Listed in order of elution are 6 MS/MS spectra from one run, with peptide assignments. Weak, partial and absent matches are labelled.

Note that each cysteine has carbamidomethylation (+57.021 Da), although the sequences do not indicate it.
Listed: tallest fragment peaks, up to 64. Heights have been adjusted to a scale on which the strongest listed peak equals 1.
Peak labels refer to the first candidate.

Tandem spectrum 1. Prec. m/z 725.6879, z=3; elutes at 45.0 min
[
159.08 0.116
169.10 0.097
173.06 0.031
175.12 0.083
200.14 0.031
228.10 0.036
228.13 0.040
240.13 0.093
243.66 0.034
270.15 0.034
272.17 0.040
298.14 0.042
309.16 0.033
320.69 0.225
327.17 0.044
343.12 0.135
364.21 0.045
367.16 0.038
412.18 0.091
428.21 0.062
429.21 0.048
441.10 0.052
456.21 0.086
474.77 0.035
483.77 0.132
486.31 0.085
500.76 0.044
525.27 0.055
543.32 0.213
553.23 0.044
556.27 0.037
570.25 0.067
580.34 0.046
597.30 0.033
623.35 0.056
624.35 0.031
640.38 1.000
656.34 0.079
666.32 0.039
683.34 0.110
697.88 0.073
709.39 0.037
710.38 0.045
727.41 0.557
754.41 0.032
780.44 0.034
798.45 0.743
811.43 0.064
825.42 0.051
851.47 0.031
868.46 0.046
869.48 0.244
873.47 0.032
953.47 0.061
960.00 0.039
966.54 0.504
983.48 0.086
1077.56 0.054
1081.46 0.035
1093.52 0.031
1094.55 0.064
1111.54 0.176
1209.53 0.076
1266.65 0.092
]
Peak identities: y1 (175.12), y4 (486.31), y4++ (243.66), y5 (543.32), y6 (640.38), y6++ (320.69), y7 (727.41), y7++ (364.21), y8 (798.45), y9 (869.48), y10 (966.54), y10++ (483.77), y13 (1266.65), y14++ (697.88), y15++ (754.41), y16++ (811.43), b2 (159.08), b4 (441.10), b10 (1081.46), b11 (1209.53), y6-NH3 (623.35), y7-H2O (709.39), y7-NH3 (710.38), y8-H2O (780.44), y9-H2O (851.47), y10-H2O++ (474.77), y11-NH3 (1077.56), y19-H3PO4++ (960.00), b3-H3PO4 (228.10), b4-H3PO4 (343.12), b5-H3PO4 (456.21), b6-H3PO4 (570.25), b7-H3PO4 (683.34), b10-H3PO4 (983.48), b11-H3PO4 (1111.54), b11-H3PO4++ (556.27), int PA (169.10), int GD (173.06), int IN-CO (200.14), int IN (228.13), int PAA (240.13), int PAAS (327.17), int DQPA (412.18), int KGDQ (429.21)
ID: SAS[Phospho]DINLKGDQPAASPGPTLR (very high, 98%)
Mods: phosphorylation on S3; Theoretical neutral mass: 2174.0369 Da; Error: +2.3 ppm; Share of listed intensity explained: 87%; Measured neutral mass: 2174.042 Da; Stretches of unproven order: S1-A2, S3-D4, G9-D10, P18-L20

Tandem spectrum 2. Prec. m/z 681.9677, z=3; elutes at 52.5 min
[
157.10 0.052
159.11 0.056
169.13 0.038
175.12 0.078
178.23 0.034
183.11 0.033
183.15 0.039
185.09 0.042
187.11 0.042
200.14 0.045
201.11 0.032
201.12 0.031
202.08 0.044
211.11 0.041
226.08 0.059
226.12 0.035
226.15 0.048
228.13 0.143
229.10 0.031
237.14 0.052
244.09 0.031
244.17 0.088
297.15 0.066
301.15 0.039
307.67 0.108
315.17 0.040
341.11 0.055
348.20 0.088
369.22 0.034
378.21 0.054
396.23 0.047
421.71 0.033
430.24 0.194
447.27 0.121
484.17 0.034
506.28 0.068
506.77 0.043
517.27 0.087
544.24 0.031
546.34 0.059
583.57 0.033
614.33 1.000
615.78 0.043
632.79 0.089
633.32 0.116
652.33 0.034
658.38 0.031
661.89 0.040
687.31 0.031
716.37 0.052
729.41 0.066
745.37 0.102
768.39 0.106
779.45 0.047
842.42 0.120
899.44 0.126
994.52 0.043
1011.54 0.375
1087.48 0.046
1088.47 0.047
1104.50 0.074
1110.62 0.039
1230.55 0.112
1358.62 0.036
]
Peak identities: y1 (175.12), y4 (430.24), y5 (517.27), y6 (614.33), y6++ (307.67), y7 (745.37), y8 (842.42), y8++ (421.71), y9 (899.44), b2 (228.13), b3 (315.17), y12-H3PO4 (1230.55), y12-H3PO4++ (615.78), y13-H3PO4 (1358.62), b2-NH3 (211.11), b3-H2O (297.15), b4-H2O (396.23), b11-H3PO4 (1104.50), a2 (200.14), int PS-CO (157.10), int SV-CO (159.11), int PS (185.09), int SV (187.11), int NS (202.08), int NSV (301.15)
ID: INSVSSQFS[Phospho]DGPMPSPSAR (very high, 98%)
Mods: phosphorylation on S9; Theoretical neutral mass: 2042.8769 Da; Error: +2.2 ppm; Share of listed intensity explained: 54%; Measured neutral mass: 2042.881 Da; Stretches of unproven order: I1-N2, V4-D10, P16-A18

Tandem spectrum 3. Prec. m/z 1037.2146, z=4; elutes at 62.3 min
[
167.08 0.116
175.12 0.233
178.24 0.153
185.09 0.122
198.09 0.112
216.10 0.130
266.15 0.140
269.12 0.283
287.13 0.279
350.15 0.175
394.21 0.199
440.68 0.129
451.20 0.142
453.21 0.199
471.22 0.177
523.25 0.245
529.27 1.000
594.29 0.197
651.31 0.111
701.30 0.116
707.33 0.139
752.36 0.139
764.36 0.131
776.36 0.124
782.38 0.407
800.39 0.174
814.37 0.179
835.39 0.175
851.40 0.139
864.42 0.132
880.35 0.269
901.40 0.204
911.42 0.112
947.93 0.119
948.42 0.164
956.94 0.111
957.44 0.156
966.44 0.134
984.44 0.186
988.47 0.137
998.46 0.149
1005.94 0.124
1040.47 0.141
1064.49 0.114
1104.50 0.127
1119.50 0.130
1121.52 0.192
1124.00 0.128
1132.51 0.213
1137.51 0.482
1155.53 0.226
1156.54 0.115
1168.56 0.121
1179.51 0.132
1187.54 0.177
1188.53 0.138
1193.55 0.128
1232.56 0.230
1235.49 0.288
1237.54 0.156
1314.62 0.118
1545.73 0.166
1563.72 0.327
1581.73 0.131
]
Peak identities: y1 (175.12), y4 (529.27), y7 (880.35), y7++ (440.68), y10 (1235.49), y17++ (1005.94), b3 (287.13), b5 (471.22), b9 (864.42), b11 (1064.49), b12 (1121.52), y7-H3PO4 (782.38), y8-H3PO4 (911.42), y9-H3PO4 (1040.47), y14-H3PO4 (1563.72), y17-H3PO4++ (956.94), y20-H3PO4++ (1132.51), b3-H2O (269.12), b5-H2O (453.21), b12-NH3 (1104.50), int PS-H2O (167.08), int PS (185.09), int SQ-H2O (198.09), int SQ (216.10), int PPA (266.15), int PDH (350.15), int PPAQ (394.21), int TPDH (451.20), int PPAQE (523.25), int PPAQEA (594.29), y17-H3PO4++ iso1 (957.44)
ID: ASQPSPPAQEAGYSTLAQSYTPDHPSELPEEPSS[Phospho]PQER (moderate, 65%) or ASQPSPPAQEAGYSTLAQSYTPDHPSELPEEPS[Phospho]SPQER (very low, 25%)
Same sequence; the site is what is uncertain.
Measured neutral mass: 4144.829 Da

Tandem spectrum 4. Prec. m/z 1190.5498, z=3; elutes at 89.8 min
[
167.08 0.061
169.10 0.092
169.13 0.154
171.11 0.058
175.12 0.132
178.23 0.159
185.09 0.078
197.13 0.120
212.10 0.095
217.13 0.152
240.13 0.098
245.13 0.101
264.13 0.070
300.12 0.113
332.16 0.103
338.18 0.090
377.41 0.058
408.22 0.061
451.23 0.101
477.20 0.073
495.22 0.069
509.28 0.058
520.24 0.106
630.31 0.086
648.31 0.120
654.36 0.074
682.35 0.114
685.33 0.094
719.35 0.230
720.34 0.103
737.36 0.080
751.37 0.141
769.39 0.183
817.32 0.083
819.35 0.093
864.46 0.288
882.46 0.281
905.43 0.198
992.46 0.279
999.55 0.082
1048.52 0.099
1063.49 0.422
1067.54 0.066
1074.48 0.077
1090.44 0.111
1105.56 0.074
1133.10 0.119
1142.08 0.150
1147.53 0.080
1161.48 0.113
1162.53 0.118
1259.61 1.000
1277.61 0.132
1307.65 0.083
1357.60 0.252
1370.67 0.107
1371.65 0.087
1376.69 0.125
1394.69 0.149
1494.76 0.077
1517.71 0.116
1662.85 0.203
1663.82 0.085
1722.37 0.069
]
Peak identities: y1 (175.12), y3 (451.23), y6 (817.32), y8 (1090.44), y9 (1161.48), y11 (1357.60), b7 (682.35), b8 (769.39), b9 (882.46), b14 (1307.65), b15 (1394.69), y4-H3PO4 (520.24), y5-H3PO4 (648.31), y6-H3PO4 (719.35), y7-H3PO4 (905.43), y8-H3PO4 (992.46), y9-H3PO4 (1063.49), y11-H3PO4 (1259.61), y11-H3PO4++ (630.31), b8-H2O (751.37), b9-H2O (864.46), b12-H2O (1105.56), b15-H2O (1376.69), b16-H2O++ (737.36), a7 (654.36), int PS-H2O (167.08), int PV-CO (169.13), int VA (171.11), int PS (185.09), int PV (197.13), int PF-CO (217.13), int PF (245.13), int SPF (332.16), int SIH (338.18)
ID: GSSLSIHSLPSGPSSPFSTEEQPVASWAQS[Phospho]FER (high, 90%)
Mods: phosphorylation on S30; Theoretical neutral mass: 3568.6148 Da; Error: +3.6 ppm; Share of listed intensity explained: 66%; Measured neutral mass: 3568.628 Da; Stretches of unproven order: G1-H7, P10-S14, P16-Q22, P23-V24, S26-W27, A28-S30, F31-E32

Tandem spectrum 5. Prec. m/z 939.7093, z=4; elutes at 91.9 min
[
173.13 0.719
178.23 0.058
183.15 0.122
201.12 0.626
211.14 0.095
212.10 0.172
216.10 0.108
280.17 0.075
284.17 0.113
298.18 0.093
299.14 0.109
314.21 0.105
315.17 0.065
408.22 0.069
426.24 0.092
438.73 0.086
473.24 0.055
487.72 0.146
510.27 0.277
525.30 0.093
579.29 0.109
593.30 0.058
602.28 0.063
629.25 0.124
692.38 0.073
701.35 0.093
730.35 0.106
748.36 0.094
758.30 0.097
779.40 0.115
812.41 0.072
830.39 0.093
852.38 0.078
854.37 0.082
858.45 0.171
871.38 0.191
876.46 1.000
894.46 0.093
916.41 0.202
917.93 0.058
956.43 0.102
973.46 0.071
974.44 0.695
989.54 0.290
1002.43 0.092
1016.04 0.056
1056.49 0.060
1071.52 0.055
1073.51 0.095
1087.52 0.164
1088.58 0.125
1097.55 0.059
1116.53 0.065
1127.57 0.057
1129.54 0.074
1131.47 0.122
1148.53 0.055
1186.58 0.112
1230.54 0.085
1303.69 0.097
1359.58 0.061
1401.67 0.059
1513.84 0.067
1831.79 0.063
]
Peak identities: y2 (284.17), y4 (510.27), y8 (974.44), y8++ (487.72), y9 (1087.52), y10 (1186.58), y12 (1401.67), y12++ (701.35), b2 (201.12), b3 (314.21), b5 (525.30), y5-H3PO4 (579.29), y6-H3PO4 (692.38), y7-H3PO4 (779.40), y8-H3PO4 (876.46), y8-H2O (956.43), y8-H3PO4++ (438.73), y9-H3PO4 (989.54), y12-H3PO4 (1303.69), y14-H3PO4 (1513.84), a2 (173.13), int LP-CO (183.15), int LP (211.14), int PN (212.10), int SQ (216.10), int PLS-H2O (280.17), int PLS (298.18), int PNS (299.14), int SQV (315.17), int QPLS (426.24), int KSEQ (473.24), int PNSSQD (629.25)
ID: SLLPNSSQDELMEVEKSEQPLSQVLPSLS[Phospho]PEHK (high, 90%)
Mods: phosphorylation on S29; Theoretical neutral mass: 3754.8013 Da; Error: +1.8 ppm; Share of listed intensity explained: 69%; Measured neutral mass: 3754.808 Da; Stretches of unproven order: S1-L2, P4-N5, S6-L21, S22-Q23, P26-S29, P30-E31, H32-K33

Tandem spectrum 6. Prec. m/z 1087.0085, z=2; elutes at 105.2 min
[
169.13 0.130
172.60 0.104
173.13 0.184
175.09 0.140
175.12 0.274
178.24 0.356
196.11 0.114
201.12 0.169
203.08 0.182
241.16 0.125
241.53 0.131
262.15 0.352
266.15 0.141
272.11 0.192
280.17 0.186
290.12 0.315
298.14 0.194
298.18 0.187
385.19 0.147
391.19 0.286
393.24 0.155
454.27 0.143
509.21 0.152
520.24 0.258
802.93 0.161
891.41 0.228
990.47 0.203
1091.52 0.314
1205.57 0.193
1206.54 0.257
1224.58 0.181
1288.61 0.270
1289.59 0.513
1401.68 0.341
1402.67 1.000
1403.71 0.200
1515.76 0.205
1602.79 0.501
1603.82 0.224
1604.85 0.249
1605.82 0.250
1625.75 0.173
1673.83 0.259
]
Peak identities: y1 (175.12), y2 (262.15), y3 (391.19), y4 (520.24), y7 (891.41), y8 (990.47), y9 (1091.52), y10 (1205.57), b2 (203.08), b3 (290.12), y11-H3PO4 (1288.61), y12-H3PO4 (1401.68), b3-H2O (272.11), b4-H2O (385.19), a2 (175.09)
ID: AMSIASILT[Phospho]NTVEELEESR (high, 95%)
Mods: phosphorylation on T9; Theoretical neutral mass: 2172.0021 Da; Error: +0.1 ppm; Share of listed intensity explained: 36%; Measured neutral mass: 2172.002 Da; Stretches of unproven order: A1-M2, I4-T9, E13-L15

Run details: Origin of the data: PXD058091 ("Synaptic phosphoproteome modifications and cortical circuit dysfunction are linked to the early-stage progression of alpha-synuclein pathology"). The sample under study is from Mus musculus. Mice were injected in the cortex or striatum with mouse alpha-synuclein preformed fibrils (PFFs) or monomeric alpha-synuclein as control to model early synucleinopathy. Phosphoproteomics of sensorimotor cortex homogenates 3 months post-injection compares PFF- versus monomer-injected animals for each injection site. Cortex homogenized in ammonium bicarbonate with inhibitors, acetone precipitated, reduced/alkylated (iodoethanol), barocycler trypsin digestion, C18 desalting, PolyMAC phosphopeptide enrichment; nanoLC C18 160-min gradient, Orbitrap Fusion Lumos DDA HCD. Sample details: strain: C57; material: sensorimotor cortex homogenate; treatment: alpha-synuclein preformed fibrils; time: 3 months post-injection; extract: phosphopeptide enrichment (PolyMAC). Digestion was done with trypsin. Spectra from Orbitrap Fusion Lumos, fragmentation method HCD.